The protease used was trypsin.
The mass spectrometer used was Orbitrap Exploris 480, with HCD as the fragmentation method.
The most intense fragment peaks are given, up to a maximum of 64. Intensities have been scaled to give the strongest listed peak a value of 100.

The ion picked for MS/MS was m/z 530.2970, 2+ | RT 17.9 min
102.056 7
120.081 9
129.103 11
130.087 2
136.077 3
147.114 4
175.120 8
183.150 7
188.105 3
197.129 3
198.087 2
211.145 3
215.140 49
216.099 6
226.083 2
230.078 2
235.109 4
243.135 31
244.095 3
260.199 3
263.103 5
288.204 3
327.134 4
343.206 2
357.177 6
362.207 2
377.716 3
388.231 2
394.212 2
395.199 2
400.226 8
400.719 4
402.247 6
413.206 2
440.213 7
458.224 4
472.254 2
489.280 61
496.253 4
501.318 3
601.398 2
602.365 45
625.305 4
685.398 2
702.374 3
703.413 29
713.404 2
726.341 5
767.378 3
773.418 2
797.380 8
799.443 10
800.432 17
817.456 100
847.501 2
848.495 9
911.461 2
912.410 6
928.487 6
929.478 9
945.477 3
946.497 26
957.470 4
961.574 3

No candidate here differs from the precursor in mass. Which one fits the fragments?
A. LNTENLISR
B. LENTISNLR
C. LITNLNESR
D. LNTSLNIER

B
Count of matched b and y ions: 4 for A, 11 for B, 2 for C and 2 for D.

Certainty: secure
Matched peaks: imm E 102.056, y1 175.120, internal-NT-CO 188.105, internal-NT-H2O 198.087, a2 215.140, internal-NT 216.099, internal-EN-H2O 226.083, b2 243.135, internal-EN 244.095, y2 288.204, y6-H2O^2 343.206, b3 357.177, y7-H2O^2 400.226, y7-NH3^2 400.719, y3 402.247, b4-H2O 440.213, b4 458.224, y4-NH3 472.254, y4 489.280, y5 602.365, y6-H2O 685.398, y6 703.413, y7-H2O 799.443, y7-NH3 800.432, y7 817.456, y8-H2O 928.487, y8-NH3 929.478, y8 946.497
Looks chimeric with: FDATEYASR, charge 2, m/z 530.24; its peaks: b2 263.103, y4 496.253, y6 726.341, y7 797.380, y8 912.410